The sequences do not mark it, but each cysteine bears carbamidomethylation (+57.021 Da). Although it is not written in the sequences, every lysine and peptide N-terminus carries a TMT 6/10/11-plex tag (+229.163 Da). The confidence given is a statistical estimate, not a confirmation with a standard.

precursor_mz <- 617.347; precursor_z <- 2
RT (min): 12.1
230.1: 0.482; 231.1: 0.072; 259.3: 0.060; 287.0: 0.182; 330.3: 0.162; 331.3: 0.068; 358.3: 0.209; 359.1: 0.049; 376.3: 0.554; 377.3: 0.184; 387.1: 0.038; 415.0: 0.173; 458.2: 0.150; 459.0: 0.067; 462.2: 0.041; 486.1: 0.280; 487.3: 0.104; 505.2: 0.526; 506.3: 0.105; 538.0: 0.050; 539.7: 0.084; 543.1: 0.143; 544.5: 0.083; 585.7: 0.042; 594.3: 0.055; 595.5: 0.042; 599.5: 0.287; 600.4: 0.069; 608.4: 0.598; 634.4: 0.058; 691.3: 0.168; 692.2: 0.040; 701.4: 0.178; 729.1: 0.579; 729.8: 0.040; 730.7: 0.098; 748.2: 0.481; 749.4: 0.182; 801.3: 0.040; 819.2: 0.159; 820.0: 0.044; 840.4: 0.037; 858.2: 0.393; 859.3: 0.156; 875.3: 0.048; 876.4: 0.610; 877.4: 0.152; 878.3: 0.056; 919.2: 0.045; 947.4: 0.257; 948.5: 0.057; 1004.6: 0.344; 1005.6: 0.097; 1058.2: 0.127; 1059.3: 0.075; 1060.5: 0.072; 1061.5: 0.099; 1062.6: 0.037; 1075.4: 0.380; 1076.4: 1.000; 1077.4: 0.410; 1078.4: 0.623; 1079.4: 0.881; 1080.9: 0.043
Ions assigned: 287.0 [b1], 358.3 [b2 or y1-H2O], 376.3 [y1], 377.3 [y1 isotope], 387.1 [a3], 415.0 [b3], 458.2 [a4], 486.1 [b4], 487.3 [b4 isotope], 505.2 [y2], 506.3 [y2 isotope], 543.1 [b5], 608.4 [precursor-H2O^2], 634.4 [y3], 691.3 [y4], 692.2 [y4 isotope], 729.1 [b7], 748.2 [y5], 801.3 [y6-H2O], 819.2 [y6], 820.0 [y6 isotope], 840.4 [b8-H2O], 858.2 [b8], 859.3 [b8 isotope], 876.4 [y7], 877.4 [y7 isotope], 947.4 [y8], 948.5 [y8 isotope]
Candidate: GAGAGGEEK (prob. 99%)
Mods: only the fixed ones | Molecular formula: C46[13C]8H90N12[15N]2O18 | Calculated mass: 1232.6767 Da | Explained intensity: 50% | Cleavages seen: 8 of 8 | Order not fixed by the main ion series: none

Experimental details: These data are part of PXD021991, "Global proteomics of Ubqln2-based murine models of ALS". The study covers Homo sapiens and Mus musculus. Recorded for this sample: material: hippocampus; tmt channels: Ubqln2 knockout and wild type littermates mixed; method: TMT10-plex SPS-MS3, Orbitrap Fusion; fraction: 8. Proteins were digested with trypsin. Which fragmentation method? CID. Fragment masses are of low resolution, good to about 0.5 m/z.